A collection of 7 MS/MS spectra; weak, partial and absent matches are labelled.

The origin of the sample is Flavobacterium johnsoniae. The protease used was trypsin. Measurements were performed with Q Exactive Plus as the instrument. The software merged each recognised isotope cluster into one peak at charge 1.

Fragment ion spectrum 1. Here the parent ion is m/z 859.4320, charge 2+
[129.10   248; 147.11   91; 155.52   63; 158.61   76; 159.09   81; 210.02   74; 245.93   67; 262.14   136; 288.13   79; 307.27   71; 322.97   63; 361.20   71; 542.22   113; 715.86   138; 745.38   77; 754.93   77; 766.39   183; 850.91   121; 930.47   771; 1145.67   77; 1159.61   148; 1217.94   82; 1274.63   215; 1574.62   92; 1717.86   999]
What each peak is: 147.11 is y1 +K, 262.14 is y2 +D, 361.20 is y3 +V, 930.47 is y8, 1159.61 is y10 +TK, 1274.63 is y11 +D, 715.86 is y13²⁺ +GV, 766.39 is y14²⁺ +T, 288.13 is b2 +WT, 129.10 is y1-H2O, 850.91 is p-NH3²⁺, 1717.86 is p, 159.09 is imm(W)
Rank 1: WTGVDTKPLC[+57.0215]AQVDK
Reliability: 99%
Competing matches: nothing close
Bond coverage: 8 of 14; Order not fixed by the main ion series: G3-V4, T6-K7, P8-Q12

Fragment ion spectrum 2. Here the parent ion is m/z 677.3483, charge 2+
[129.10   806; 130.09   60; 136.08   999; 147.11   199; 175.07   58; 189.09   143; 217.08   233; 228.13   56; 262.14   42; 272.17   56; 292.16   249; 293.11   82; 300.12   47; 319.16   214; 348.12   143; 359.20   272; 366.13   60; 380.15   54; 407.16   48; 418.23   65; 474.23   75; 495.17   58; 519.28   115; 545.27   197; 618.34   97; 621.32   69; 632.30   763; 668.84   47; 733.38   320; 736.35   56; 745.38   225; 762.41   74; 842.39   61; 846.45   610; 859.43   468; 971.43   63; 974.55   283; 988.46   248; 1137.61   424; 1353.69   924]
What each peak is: 147.11 is y1 +K, 262.14 is y2 +D, 319.16 is y3 +G, 418.23 is y4 +V, 519.28 is y5 +T, 618.34 is y6 +V, 733.38 is y7 +D, 846.45 is y8 +L, 974.55 is y9 +K, 1137.61 is y10 +Y, 217.08 is b2 +SE, 380.15 is b3 +Y, 621.32 is b5 +KL, 736.35 is b6 +D, 129.10 is y1-H2O, 130.09 is y1-NH3, 189.09 is a2, 1353.69 is p, 292.16 is internal-YK, 293.11 is internal-EY, 136.08 is imm(Y)
Rank 1: SEYKLDVTVGDK
Reliability: 99%
Competing matches: nothing close
Bond coverage: 10 of 11; Order not fixed by the main ion series: S1-E2

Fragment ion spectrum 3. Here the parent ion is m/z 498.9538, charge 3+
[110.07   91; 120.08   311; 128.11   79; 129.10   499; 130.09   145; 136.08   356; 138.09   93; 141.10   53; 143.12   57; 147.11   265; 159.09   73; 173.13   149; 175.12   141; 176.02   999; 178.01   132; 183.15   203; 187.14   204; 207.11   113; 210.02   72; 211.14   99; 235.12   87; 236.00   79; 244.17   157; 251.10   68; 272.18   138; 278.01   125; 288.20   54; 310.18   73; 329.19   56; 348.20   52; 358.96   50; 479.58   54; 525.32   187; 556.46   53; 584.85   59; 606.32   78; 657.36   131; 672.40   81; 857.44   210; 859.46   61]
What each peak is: 147.11 is y1 +K, 310.18 is y2 +Y, 657.36 is y5 +PHL, 329.19 is y5²⁺, 857.44 is y7 +EA, 525.32 is b4, 129.10 is y1-H2O, 130.09 is y1-NH3, 348.20 is internal-PHL, 110.07 is imm(H), 136.08 is imm(Y), 159.09 is imm(W)
Rank 1: KPIWIEAPHLYK
Reliability: 90%
Competing matches: nothing close
Bond coverage: 5 of 11; Order not fixed by the main ion series: K1-W4, E6-A7, P8-L10

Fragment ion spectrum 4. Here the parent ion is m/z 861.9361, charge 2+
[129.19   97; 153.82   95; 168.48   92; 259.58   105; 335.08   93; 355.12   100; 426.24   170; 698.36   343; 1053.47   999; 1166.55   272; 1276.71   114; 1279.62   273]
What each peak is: 1053.47 is y9, 1166.55 is y10 +I, 1279.62 is y11 +I, 426.24 is b5-H2O
Rank 1: SVSGIIIPSYNDSNTR
Reliability: 60%
Competing matches: nothing close

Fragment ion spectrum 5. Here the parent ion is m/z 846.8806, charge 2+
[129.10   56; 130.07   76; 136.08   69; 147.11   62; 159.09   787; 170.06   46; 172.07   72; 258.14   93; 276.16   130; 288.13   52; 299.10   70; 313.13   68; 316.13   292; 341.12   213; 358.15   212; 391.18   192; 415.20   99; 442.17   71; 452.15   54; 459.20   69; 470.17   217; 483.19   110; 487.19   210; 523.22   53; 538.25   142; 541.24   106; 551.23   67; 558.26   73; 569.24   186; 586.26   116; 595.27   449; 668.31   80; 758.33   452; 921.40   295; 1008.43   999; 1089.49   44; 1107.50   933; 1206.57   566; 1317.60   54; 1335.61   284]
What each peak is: 147.11 is y1 +K, 276.16 is y2 +E, 391.18 is y3 +D, 538.25 is y4 +F, 595.27 is y5 +G, 758.33 is y6 +Y, 921.40 is y7 +Y, 1008.43 is y8 +S, 1107.50 is y9 +V, 1206.57 is y10 +V, 1335.61 is y11 +E, 668.31 is y11²⁺, 172.07 is b2 +GN, 358.15 is b3 +W, 487.19 is b4 +E, 586.26 is b5 +V, 129.10 is y1-H2O, 258.14 is y2-H2O, 1089.49 is y9-H2O, 1317.60 is y11-H2O, 341.12 is b3-NH3, 470.17 is b4-NH3, 569.24 is b5-NH3, 459.20 is a4, 558.26 is a5, 288.13 is internal-WE-CO, 316.13 is internal-WE, 415.20 is internal-WEV, 483.19 is internal-YGFD, 136.08 is imm(Y), 159.09 is imm(W)
Rank 1: GNWEVVSYYGFDEK
Reliability: 99%
Competing matches: nothing close
Bond coverage: 12 of 13; Protein: Dipeptidyl-peptidase-4 (SAMN05444388_101522, A0A1M5GQZ5); Order not fixed by the main ion series: G1-N2

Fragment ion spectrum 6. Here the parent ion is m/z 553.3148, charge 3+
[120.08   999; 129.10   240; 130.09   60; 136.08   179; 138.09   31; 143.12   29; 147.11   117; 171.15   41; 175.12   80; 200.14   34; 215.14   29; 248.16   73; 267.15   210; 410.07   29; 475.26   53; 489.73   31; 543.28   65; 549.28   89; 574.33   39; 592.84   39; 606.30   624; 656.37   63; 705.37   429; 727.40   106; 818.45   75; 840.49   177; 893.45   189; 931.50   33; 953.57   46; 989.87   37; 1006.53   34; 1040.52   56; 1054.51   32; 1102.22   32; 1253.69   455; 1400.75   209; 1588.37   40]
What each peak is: 175.12 is y1 +R, 549.28 is y4 +C[+57.0215]LT, 606.30 is y5 +G, 705.37 is y6 +V, 818.45 is y7 +L, 727.40 is b7, 840.49 is b8 +I, 953.57 is b9 +L, 171.15 is a2
Rank 1: VVVKDGEILVGC[+57.0215]LTR
Reliability: 90%
Competing matches: nothing close
Bond coverage: 6 of 14; Protein: Cytosol non-specific dipeptidase (SAMN05444388_105146, A0A1M5NW97); Order not fixed by the main ion series: V1-E7, C12-T14

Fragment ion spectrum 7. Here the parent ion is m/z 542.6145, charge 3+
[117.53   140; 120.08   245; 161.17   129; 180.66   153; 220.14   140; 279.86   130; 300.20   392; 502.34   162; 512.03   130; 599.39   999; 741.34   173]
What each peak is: 502.34 is y4, 599.39 is y5 +P, 300.20 is y5²⁺, 120.08 is imm(F)
Rank 1: SYRDAFTADPTLLR
Reliability: 60%
Competing matches: nothing close